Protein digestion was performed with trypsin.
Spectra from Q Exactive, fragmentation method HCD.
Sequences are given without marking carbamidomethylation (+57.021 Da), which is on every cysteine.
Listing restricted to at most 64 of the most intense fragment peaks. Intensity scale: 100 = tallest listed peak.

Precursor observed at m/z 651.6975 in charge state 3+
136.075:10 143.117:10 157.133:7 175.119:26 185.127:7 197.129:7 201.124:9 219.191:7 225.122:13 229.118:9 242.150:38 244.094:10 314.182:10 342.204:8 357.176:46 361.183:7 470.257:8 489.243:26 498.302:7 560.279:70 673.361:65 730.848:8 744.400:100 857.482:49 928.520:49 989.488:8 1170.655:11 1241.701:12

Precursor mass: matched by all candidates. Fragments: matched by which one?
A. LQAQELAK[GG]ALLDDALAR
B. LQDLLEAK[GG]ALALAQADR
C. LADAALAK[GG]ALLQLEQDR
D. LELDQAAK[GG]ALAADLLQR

Pick B, LQDLLEAK[GG]ALALAQADR. Matches (b and y ions) = 2 for A, 13 for B, 2 for C and 1 for D.

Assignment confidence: 0.99
Marked peaks: [(157.133, "AL-28 internal"), (175.119, "y1"), (185.127, "AL internal"), (201.124, "DL-28 internal"), (225.122, "b2-17"), (229.118, "DL internal"), (242.150, "b2"), (244.094, "QD internal"), (314.182, "AK[GG] internal"), (342.204, "DLL internal"), (357.176, "b3"), (361.183, "y3"), (470.257, "b4"), (489.243, "y4"), (498.302, "AK[GG]AL internal"), (560.279, "y5"), (673.361, "y6"), (744.400, "y7"), (857.482, "y8"), (928.520, "y9"), (1170.655, "y10"), (1241.701, "y11")]